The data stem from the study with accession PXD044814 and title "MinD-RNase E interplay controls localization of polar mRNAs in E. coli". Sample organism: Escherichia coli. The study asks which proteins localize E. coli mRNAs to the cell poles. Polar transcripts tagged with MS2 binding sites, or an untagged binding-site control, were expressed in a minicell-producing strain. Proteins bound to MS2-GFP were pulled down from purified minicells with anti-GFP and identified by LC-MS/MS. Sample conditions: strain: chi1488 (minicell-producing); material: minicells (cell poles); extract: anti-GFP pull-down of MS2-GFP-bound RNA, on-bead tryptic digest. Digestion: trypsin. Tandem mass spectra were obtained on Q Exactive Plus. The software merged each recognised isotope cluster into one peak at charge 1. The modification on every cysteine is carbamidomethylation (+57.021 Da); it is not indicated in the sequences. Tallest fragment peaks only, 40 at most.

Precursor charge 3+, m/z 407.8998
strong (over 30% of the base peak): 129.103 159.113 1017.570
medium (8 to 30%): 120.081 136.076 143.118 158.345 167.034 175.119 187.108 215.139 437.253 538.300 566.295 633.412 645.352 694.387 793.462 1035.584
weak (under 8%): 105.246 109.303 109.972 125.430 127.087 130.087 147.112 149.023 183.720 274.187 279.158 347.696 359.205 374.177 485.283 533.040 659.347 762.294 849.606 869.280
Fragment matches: 175.119: y1 +R, 274.187: y2 +V, 437.253: y3 +Y, 566.295: y4 +E, 694.387: y5 +K, 347.696: y5 2+, 793.462: y6 +V, 1035.584: y8 +EL, 187.108: b2 +SV, 1017.570: y8-H2O, 159.113: a2, 136.076: imm. Y
Proposed sequence: SVELVKEYVR
Certainty: high
Modifications: none; Matched intensity: 54%; Backbone bonds with an ion: 7 of 9; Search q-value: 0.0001; Source protein: D-tagatose-1,6-bisphosphate aldolase subunit GatZ (gatZ, P0C8J8); Position in protein: 106-115